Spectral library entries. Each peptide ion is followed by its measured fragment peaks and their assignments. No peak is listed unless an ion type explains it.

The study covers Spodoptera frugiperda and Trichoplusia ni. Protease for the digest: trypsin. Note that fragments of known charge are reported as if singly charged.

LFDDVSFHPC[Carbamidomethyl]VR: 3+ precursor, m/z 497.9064
	110.072:47.3 immonium H
	120.081:100.0 immonium F
	169.097:5.3 int VS-H2O
	175.119:20.5 y1
	187.108:9.0 int VS
	203.066:3.6 int DD-CO
	231.061:9.9 int DD
	233.165:36.1 a2
	235.106:4.5 int SF
	258.091:4.5 int PC[Carbamidomethyl]
	261.160:4.9 b2
	263.103:6.5 int FD
	285.135:7.3 int FH
	302.135:3.4 int DVS
	330.130:4.7 int DDV
	354.156:3.8 int SFH-H2O
	372.166:6.7 int SFH
	378.128:14.5 int FDD
	434.217:4.4 y3
	514.244:8.8 y4-NH3
	531.271:79.5 y4
	668.329:39.2 y5
	815.398:18.1 y6
	902.430:40.8 y7
	1001.497:8.8 y8
Conf.: 99%

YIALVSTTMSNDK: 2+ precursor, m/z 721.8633
	129.102:12.1 y1-H2O
	130.086:5.8 y1-NH3
	136.076:85.9 immonium Y
	147.113:10.8 y1
	157.134:11.7 int IA-CO
	185.128:17.1 int IA
	185.164:4.4 int LV-CO
	187.107:2.9 int VS
	213.160:2.2 int LV
	233.096:4.1 int TM
	249.160:100.0 a2
	262.138:9.7 y2
	272.124:6.2 int STT-H2O
	277.155:69.8 b2
	284.197:9.4 int ALV
	290.134:2.4 int STT
	298.212:4.6 int IAL
	317.109:2.9 int SND
	348.192:56.6 b3
	359.155:4.7 y3-NH3
	376.182:10.4 y3
	433.282:5.7 a4
	445.207:2.2 y4-H2O
	446.188:4.3 y4-NH3
	448.149:2.7 int MSND
	461.276:4.2 b4
	463.215:24.2 y4
	594.255:13.6 y5
	677.298:3.7 y6-H2O
	695.302:13.7 y6
	796.350:11.5 y7
	865.371:3.0 y8-H2O
	866.354:2.3 y8-NH3
	883.381:43.7 y8
	964.443:2.0 y9-H2O
	982.450:29.1 y9
	1095.536:12.0 y10
	1166.571:28.1 y11
Conf.: 99%

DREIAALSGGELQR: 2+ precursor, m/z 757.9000
	158.092:1.3 y1-NH3
	175.119:9.2 y1
	202.082:3.5 int SGG
	255.109:3.2 b2-NH3
	272.135:1.5 b2
	286.151:1.7 y2-NH3
	300.155:3.7 int GEL
	315.169:1.3 int LSGG
	384.152:3.9 b3-NH3
	416.262:2.8 y3
	691.878:1.5 y13-NH3²⁺
	700.386:17.7 y13²⁺
	746.378:2.8 y7
	769.421:1.9 b7
	859.464:2.2 y8
	930.501:4.4 y9
	1001.536:4.3 y10
	1071.543:1.2 a11
	1099.538:2.8 b11
	1114.623:2.4 y11
	1243.663:3.3 y12
	1340.687:1.1 b13
	1514.791:100.0 precursor
Conf.: 99%

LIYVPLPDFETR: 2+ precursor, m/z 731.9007
	120.081:41.8 immonium F
	136.076:60.9 immonium Y
	158.092:5.0 y1-NH3
	175.119:32.5 y1
	183.149:17.8 int PL-CO
	185.092:5.0 int PD-CO
	197.129:7.9 int VP
	199.180:43.0 a2
	211.144:9.8 int PL
	213.087:4.7 int PD
	227.175:62.6 b2
	249.161:4.5 int IY-CO
	276.167:12.1 y2
	277.155:4.8 int IY
	390.240:21.8 b3
	552.277:18.9 y4
	764.358:27.1 y6
	974.493:100.0 y8
	1073.565:4.4 y9
	1236.621:14.1 y10
Conf.: 99%

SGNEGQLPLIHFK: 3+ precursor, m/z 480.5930
	110.071:90.7 immonium H
	117.066:17.5 a2
	120.081:65.8 immonium F
	129.102:44.0 y1-H2O
	130.086:25.1 y1-NH3
	145.061:21.3 b2
	147.113:48.0 y1
	294.181:26.4 y2
	431.240:43.7 y3
	461.287:21.4 int PLIH
	544.325:22.5 y4
	608.355:14.9 int PLIHF
	640.380:12.3 y5-NH3
	657.409:14.3 y5
	754.460:100.0 y6
Conf.: 99%

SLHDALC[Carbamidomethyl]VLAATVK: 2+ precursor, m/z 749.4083
	110.072:100.0 immonium H
	129.103:45.6 y1-H2O
	130.086:30.3 y1-NH3
	147.113:44.0 y1
	173.128:24.4 a2
	183.114:11.6 b2-H2O
	201.123:15.2 b2
	246.180:13.7 y2
	272.161:11.0 int ATV
	320.171:18.1 b3-H2O
	338.182:20.4 b3
	418.265:9.4 y4
	453.209:12.3 b4
	489.304:7.8 y5
	524.250:13.6 b5
	861.487:8.5 y8
	896.435:8.4 b8
	1009.512:8.6 b9
	1045.609:10.2 y10
	1160.629:15.4 y11
	1297.696:27.1 y12
Conf.: 99%